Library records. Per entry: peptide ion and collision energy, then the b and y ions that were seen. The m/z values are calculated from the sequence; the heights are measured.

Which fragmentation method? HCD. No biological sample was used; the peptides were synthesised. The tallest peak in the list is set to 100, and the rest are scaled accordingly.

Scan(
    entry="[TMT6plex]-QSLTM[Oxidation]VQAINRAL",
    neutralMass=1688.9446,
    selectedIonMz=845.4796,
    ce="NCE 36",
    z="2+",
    peaks=[(358.229, 100, "b1"), (359.240, 11, "y3"), (445.261, 56, "b2"), (473.283, 11, "y4"), (558.345, 56, "b3"), (657.404, 22, "y6"), (659.393, 33, "b4"), (744.414, 22, "b11^2+"), (785.463, 22, "y7"), (806.428, 22, "b5"), (884.531, 22, "y8"), (905.496, 11, "b6"), (1104.592, 11, "b8"), (1332.730, 11, "y12")]
)

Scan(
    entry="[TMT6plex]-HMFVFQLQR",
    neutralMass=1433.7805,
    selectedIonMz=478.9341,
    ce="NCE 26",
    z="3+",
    peaks=[(175.119, 10, "y1"), (184.118, 2, "b1^2+"), (249.638, 15, "b2^2+"), (272.664, 3, "y4^2+"), (303.178, 10, "y2"), (323.173, 55, "b3^2+"), (346.198, 9, "y5^2+"), (367.229, 34, "b1"), (372.707, 28, "b4^2+"), (395.732, 1, "y6^2+"), (416.262, 37, "y3"), (446.241, 4, "b5^2+"), (498.270, 55, "b2"), (510.270, 6, "b6^2+"), (544.320, 49, "y4"), (566.812, 1, "b7^2+"), (645.338, 62, "b3"), (691.389, 100, "y5"), (744.406, 34, "b4"), (790.457, 32, "y6"), (891.475, 8, "b5"), (937.525, 6, "y7"), (1019.533, 1, "b6")]
)

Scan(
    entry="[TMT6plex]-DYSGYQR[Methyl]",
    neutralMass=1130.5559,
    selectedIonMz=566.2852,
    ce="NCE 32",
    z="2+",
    peaks=[(189.135, 94, "y1"), (317.193, 5, "y2"), (345.197, 60, "b1"), (394.190, 4, "y6^2+"), (508.260, 14, "b2"), (537.278, 15, "y4"), (595.292, 18, "b3"), (624.310, 24, "y5"), (652.314, 68, "b4"), (787.373, 100, "y6"), (815.377, 96, "b5"), (943.436, 93, "b6")]
)

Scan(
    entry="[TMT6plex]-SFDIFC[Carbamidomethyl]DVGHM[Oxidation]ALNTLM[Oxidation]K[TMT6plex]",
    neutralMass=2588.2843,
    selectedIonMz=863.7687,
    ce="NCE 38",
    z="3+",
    peaks=[(317.202, 17, "b1"), (376.276, 62, "y1"), (464.271, 8, "b2"), (523.311, 23, "y2"), (579.298, 93, "b3"), (636.395, 13, "y3"), (692.382, 62, "b4"), (704.332, 82, "b10^2+"), (777.850, 46, "b11^2+"), (813.368, 22, "b12^2+"), (839.450, 42, "b5"), (851.486, 28, "y5"), (869.910, 7, "b13^2+"), (926.932, 6, "b14^2+"), (964.570, 14, "y6"), (999.481, 13, "b6"), (1035.607, 15, "y7"), (1114.508, 100, "b7"), (1213.576, 29, "b8"), (1270.598, 57, "b9"), (1407.656, 4, "b10")]
)

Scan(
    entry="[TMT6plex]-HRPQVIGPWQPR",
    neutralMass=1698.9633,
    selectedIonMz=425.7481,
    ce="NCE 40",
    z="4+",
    peaks=[(136.589, 7, "y2^2+"), (175.119, 70, "y1"), (184.118, 2, "b1^2+"), (250.152, 2, "b4^3+"), (262.169, 3, "b2^2+"), (272.172, 75, "y2"), (310.695, 8, "b3^2+"), (342.185, 1, "y5^2+"), (367.229, 16, "b1"), (374.724, 46, "b4^2+"), (400.230, 26, "y3"), (424.259, 37, "b5^2+"), (480.801, 33, "b6^2+"), (509.311, 100, "b7^2+"), (523.330, 4, "b2"), (557.838, 5, "b8^2+"), (586.310, 23, "y4"), (620.383, 2, "b3"), (683.362, 3, "y5"), (740.384, 2, "y6"), (748.442, 6, "b4"), (847.510, 9, "b5"), (960.594, 2, "b6"), (1017.616, 6, "b7")]
)

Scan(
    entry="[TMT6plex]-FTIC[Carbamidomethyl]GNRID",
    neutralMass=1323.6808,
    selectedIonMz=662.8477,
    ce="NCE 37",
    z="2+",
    peaks=[(247.129, 4, "y2"), (377.239, 17, "b1"), (403.230, 2, "y3"), (478.286, 18, "b2"), (517.273, 2, "y4"), (539.787, 100, "b7^2+"), (574.294, 6, "y5"), (591.370, 23, "b3"), (596.329, 15, "b8^2+"), (734.325, 9, "y6"), (751.401, 14, "b4"), (808.422, 8, "b5"), (847.409, 7, "y7"), (922.465, 8, "b6"), (948.457, 17, "y8")]
)

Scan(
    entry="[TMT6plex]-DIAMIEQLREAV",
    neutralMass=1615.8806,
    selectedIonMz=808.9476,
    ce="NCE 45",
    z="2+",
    peaks=[(118.086, 4, "y1"), (189.123, 4, "y2"), (345.197, 100, "b1"), (458.281, 28, "b2"), (474.267, 5, "y4"), (529.318, 60, "b3"), (587.351, 6, "y5"), (650.368, 5, "b9^2+"), (660.359, 77, "b4"), (715.410, 15, "y6"), (773.443, 24, "b5"), (844.452, 7, "y7"), (902.485, 24, "b6"), (1030.544, 8, "b7"), (1088.577, 7, "y9"), (1143.628, 3, "b8"), (1159.614, 8, "y10"), (1272.698, 16, "y11")]
)

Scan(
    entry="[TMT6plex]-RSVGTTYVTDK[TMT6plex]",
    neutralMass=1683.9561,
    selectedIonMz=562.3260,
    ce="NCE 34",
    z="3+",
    peaks=[(193.639, 1, "b1^2+"), (237.155, 4, "b2^2+"), (296.679, 6, "y3^2+"), (315.200, 2, "b4^2+"), (346.213, 2, "y4^2+"), (365.724, 5, "b5^2+"), (376.276, 40, "y1"), (416.248, 26, "b6^2+"), (491.303, 35, "y2"), (497.780, 80, "b7^2+"), (547.314, 69, "b8^2+"), (592.350, 100, "y3"), (597.838, 13, "b9^2+"), (629.393, 1, "b4"), (655.351, 19, "b10^2+"), (691.419, 25, "y4"), (730.441, 2, "b5"), (831.489, 6, "b6"), (854.482, 5, "y5"), (955.530, 1, "y6"), (994.552, 9, "b7"), (1093.620, 2, "b8")]
)

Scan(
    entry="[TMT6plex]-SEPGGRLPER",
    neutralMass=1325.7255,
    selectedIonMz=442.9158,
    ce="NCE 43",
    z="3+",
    peaks=[(175.119, 100, "y1"), (201.111, 5, "y3^2+"), (304.162, 7, "y2"), (317.202, 37, "b1"), (335.703, 2, "y5^2+"), (364.214, 3, "y6^2+"), (392.725, 3, "y7^2+"), (401.214, 54, "y3"), (407.224, 40, "b6^2+"), (441.251, 81, "y8^2+"), (446.245, 95, "b2"), (463.766, 7, "b7^2+"), (505.773, 3, "y9^2+"), (512.293, 2, "b8^2+"), (514.298, 22, "y4"), (543.298, 2, "b3"), (576.814, 8, "b9^2+"), (600.319, 8, "b4"), (657.341, 7, "b5"), (881.495, 2, "y8")]
)